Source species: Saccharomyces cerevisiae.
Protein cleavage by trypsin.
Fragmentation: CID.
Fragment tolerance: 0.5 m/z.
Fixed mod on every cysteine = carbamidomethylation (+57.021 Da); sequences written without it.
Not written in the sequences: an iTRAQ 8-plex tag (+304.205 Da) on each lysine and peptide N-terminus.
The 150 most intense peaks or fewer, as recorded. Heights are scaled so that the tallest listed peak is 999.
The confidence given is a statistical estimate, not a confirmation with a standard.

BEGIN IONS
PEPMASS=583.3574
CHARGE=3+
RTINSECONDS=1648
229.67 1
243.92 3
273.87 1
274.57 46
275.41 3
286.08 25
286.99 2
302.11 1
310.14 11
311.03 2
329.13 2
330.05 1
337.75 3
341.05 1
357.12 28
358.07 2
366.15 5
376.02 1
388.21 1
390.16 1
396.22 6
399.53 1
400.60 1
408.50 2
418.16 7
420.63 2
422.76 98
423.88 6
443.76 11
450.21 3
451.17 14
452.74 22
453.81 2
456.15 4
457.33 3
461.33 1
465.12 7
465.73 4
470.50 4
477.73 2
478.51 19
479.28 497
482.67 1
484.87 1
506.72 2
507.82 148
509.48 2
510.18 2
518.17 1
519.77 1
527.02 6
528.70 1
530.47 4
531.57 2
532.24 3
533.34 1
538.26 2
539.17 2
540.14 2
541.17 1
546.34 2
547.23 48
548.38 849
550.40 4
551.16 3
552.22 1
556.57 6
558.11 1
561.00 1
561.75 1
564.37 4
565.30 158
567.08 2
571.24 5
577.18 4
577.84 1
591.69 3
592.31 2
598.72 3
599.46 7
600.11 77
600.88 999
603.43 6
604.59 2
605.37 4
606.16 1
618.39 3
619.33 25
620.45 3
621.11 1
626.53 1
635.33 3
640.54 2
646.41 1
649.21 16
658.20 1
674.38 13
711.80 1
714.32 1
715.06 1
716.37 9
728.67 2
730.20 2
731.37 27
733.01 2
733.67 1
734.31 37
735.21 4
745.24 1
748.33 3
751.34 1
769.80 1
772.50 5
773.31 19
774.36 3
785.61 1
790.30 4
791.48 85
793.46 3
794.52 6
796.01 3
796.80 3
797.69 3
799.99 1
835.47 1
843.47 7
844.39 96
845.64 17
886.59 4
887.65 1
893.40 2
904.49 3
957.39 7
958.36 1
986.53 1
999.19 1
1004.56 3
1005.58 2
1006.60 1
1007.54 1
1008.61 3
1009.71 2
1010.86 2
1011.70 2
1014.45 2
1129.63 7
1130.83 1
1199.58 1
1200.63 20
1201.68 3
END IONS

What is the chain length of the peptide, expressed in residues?
Residue count: 12.

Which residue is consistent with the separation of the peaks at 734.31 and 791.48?
The gap is 57.17, which matches glycine (G), residue mass 57.02.

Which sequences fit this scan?
LNAAGLIGDAPK [0.99]

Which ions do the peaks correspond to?
274.57 (y(2)²⁺), 422.76 (b(6)²⁺), 452.74 (y(6)²⁺), 479.28 (b(7)²⁺), 507.82 (b(8)²⁺), 548.38 (y(2)), 565.30 (b(9)²⁺), 600.88 (b(10)²⁺), 619.33 (y(3)), 620.45 (y(3)+i), 731.37 (b(5)), 734.31 (y(4)), 735.21 (y(4)+i), 791.48 (y(5)), 844.39 (b(6))

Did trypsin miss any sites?
The peptide contains none.